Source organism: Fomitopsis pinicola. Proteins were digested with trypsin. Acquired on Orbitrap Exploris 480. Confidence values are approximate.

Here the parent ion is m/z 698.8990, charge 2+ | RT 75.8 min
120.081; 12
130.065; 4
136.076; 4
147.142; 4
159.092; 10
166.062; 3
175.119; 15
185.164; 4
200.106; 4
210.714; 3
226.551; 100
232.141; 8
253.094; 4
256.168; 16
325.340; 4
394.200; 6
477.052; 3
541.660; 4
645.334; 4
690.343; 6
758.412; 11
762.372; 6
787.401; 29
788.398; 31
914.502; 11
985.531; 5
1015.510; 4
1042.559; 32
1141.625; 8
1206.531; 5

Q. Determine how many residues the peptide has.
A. A total of 15 residues.

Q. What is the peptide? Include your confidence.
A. AAIVGAGVLNALDGR - 99%

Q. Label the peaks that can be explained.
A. 175.12 -> y1, 232.14 -> y2, 256.17 -> b3, 645.33 -> y6, 758.41 -> y7, 914.50 -> y9, 985.53 -> y10, 1042.56 -> y11, 1141.63 -> y12

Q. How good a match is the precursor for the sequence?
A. Taking 698.8990 as the calculated m/z, the error equals 0.0 ppm.

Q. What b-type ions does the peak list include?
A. b3.

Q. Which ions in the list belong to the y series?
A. y1, y2, y6, y7, y9, y10, y11 and y12.

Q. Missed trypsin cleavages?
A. There are none.